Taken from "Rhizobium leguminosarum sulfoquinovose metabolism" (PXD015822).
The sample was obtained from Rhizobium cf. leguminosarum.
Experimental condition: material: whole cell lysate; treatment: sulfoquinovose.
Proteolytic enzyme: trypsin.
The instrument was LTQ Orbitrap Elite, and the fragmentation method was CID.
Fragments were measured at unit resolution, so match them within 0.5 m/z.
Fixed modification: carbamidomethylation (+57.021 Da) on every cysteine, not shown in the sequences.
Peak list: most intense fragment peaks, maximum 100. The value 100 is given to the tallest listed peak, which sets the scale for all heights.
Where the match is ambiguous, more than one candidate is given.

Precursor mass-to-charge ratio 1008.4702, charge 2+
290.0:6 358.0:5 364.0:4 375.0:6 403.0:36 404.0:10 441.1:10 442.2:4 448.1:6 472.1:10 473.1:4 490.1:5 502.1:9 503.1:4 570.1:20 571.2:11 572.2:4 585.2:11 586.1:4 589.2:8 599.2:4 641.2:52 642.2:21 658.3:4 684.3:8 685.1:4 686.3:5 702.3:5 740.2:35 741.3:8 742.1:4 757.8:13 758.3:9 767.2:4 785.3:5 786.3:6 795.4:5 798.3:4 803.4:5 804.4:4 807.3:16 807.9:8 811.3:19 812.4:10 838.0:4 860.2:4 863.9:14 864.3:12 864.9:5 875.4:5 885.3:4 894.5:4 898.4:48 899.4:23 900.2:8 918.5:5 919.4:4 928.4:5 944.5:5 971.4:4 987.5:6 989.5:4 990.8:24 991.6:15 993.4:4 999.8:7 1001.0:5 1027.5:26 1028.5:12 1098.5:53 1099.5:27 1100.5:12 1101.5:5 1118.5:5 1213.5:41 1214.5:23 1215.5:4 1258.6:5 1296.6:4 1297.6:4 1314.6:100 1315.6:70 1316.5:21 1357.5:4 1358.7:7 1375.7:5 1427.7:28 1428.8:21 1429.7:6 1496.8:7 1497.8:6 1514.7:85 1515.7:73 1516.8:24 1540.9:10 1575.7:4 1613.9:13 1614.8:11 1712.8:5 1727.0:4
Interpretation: CELVSITDAESAVAEHER
ID confidence: 0.99
PTMs: only the fixed ones; Formula: C82H134N24O33S; Mass error: -0.4 ppm; Intensity explained: 75%; Cleavages seen: 15 of 17; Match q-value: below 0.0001
Peak annotations: 441.1 -> y3, 570.1 -> y4, 641.2 -> y5, 740.2 -> y6, 811.3 -> y7, 898.4 -> y8, 1027.5 -> y9, 1098.5 -> y10, 1213.5 -> y11, 1314.6 -> y12, 1427.7 -> y13, 1514.7 -> y14, 757.8 -> y14++, 1613.9 -> y15, 807.3 -> y15++, 1727.0 -> y16, 863.9 -> y16++, 290.0 -> b2, 403.0 -> b3, 502.1 -> b4, 589.2 -> b5, 702.3 -> b6, 803.4 -> b7, 918.5 -> b8, 989.5 -> b9, 1118.5 -> b10, 1375.7 -> b13, 1575.7 -> b15, 1712.8 -> b16, 1296.6 -> y12-H2O, 1297.6 -> y12-NH3, 1496.8 -> y14-H2O, 684.3 -> b6-H2O, 785.3 -> b7-H2O, 971.4 -> b9-H2O, 1258.6 -> b12-H2O, 1357.5 -> b13-H2O, 404.0 -> b3 13C, 442.2 -> y3 13C, 642.2 -> y5 13C, 685.1 -> b6-H2O 13C, 741.3 -> y6 13C, 812.4 -> y7 13C, 899.4 -> y8 13C, 1028.5 -> y9 13C, 1099.5 -> y10 13C, 1214.5 -> y11 13C, 1315.6 -> y12 13C, 1428.8 -> y13 13C, 1497.8 -> y14-H2O 13C, 1515.7 -> y14 13C, 1614.8 -> y15 13C